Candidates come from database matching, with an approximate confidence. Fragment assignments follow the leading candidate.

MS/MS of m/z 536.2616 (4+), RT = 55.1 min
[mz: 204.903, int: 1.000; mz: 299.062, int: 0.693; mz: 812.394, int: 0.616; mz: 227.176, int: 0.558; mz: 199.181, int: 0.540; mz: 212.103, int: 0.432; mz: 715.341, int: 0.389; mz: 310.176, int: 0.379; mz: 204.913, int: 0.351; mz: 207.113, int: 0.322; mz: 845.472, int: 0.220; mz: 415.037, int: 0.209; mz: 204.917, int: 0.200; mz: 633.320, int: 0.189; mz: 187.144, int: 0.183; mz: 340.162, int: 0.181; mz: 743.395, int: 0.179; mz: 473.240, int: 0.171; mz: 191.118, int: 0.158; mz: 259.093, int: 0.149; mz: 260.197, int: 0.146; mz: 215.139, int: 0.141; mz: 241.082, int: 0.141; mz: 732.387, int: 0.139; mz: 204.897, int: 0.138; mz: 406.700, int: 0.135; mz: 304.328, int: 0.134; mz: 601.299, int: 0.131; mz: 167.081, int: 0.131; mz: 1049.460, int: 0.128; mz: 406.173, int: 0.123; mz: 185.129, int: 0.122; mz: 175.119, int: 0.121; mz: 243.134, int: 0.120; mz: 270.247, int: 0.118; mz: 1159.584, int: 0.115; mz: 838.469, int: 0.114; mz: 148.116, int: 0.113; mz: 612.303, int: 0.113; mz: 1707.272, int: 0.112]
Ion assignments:
- y2, 310.176
- y3, 473.240
- y4, 601.299
- y5, 715.341
- y6, 812.394
- y6²⁺, 406.700
- b6, 743.395
- int PNQ, 340.162
- int NQY, 406.173
Top candidate: KKDELEEETLDPNQYYK - probable, 90%
Formula: C94H144N22O35
Calculated mass: 2141.0164 Da
Explained intensity: 24%
Residues the ladder does not order: K1-E6, E7-D11, Y16-K17

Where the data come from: Proteins were digested with trypsin. Tandem mass spectra were obtained on Q Exactive.